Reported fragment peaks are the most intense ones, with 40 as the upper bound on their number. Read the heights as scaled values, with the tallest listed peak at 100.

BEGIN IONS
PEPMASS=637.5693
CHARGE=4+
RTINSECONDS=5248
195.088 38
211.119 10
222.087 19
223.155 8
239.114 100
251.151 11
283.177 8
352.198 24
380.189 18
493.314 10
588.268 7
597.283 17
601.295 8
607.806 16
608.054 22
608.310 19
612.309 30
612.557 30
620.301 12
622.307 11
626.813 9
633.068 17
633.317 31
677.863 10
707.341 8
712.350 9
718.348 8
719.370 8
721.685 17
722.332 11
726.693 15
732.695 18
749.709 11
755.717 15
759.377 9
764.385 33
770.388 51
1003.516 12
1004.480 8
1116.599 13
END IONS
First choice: THLTELQRFLDTAFDLDAFKK, carrying a calcium ion in place of two protons (+37.947 Da) at an undetermined site (weak)
Observed mass: 2546.248 Da
Assigned peaks:
- b2, 239.114
- y19 3+, 770.388
- prec-NH3 4+, 633.317
- y20 4+, 612.309
- y20 4+ isotope, 612.557
- b3, 352.198
- y18 3+, 732.695
- y6 2+, 380.189
- y10 2+, 597.283
- prec-H2O 4+, 633.068
- int HL, 251.151
- a2, 211.119
- y4, 493.314
- b11 2+, 677.863
- y6, 759.377
- int HL-CO, 223.155
- b12-H2O 2+, 719.370
- y10-H2O 2+, 588.268

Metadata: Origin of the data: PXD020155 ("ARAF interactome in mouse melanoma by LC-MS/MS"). Sample origin: Mus musculus. NP40 lysis; anti-ARAF immunoprecipitation with protein-A magnetic beads; on-bead trypsin/LysC digestion; C18 StageTip desalting; nanoLC on a 50 cm C18 column; Q Exactive HF-X, data-dependent top-20 HCD, label-free. Sample conditions: strain: NRAS-mutated mouse melanoma cells; material: cultured melanoma cells; medium: HAM F-12 with 10% fetal bovine serum; extract: anti-ARAF immunoprecipitation, on-bead tryptic digest. The sample was digested using trypsin. Peptides were fragmented with HCD and the spectra were recorded on Q Exactive HF-X.